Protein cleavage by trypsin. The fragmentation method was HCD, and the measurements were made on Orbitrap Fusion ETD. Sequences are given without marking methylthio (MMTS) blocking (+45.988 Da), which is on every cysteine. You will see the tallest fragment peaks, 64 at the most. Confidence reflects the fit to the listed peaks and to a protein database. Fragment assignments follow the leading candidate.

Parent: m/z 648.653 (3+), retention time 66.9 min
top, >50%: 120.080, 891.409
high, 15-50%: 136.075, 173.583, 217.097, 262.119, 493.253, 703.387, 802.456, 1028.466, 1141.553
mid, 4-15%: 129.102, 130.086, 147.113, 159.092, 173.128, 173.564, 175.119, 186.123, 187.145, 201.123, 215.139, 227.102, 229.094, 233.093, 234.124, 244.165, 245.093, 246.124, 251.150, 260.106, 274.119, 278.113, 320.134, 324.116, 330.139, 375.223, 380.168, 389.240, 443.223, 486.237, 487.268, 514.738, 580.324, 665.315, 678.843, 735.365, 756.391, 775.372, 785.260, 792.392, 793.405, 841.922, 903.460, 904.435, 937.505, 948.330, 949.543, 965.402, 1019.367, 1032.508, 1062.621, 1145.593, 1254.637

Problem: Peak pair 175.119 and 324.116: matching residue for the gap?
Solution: They sit 148.997 apart, and that matches cysteine (C) with methylthio (MMTS) blocking (residue mass 148.997).

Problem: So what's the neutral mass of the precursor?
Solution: It is 1942.937 Da, since (m/z − 1.00728) × 3 gives that value.

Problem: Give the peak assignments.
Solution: y1 175.119; y2 324.116; y5 665.315; y7 891.409; y8 1028.466; y8++ 514.738; y9 1141.553; y10 1254.637; y12++ 735.365; y13++ 792.392; y14++ 841.922; b2 262.119; b2-NH3 245.093; a2 234.124; int(TI-CO) 187.145; int(TI) 215.139; int(PE) 227.102; int(NN) 229.094; int(LH) 251.150; int(NNT) 330.139; int(NNTI) 443.223; immonium F 120.080

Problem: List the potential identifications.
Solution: FNVNNTILHPEIVECR
Certainty: 99%

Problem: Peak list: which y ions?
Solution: y1, y2, y5, y7, y8, y9, y10, y12, y13 and y14.

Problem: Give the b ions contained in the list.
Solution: b2.

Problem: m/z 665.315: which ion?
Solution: The peak at m/z 665.315 is the ion y5, which here means the last 5 residues (IVECR), charge 1+.

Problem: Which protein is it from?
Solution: Xaa-Pro dipeptidase (Pepd, Q11136), residues 169 to 184.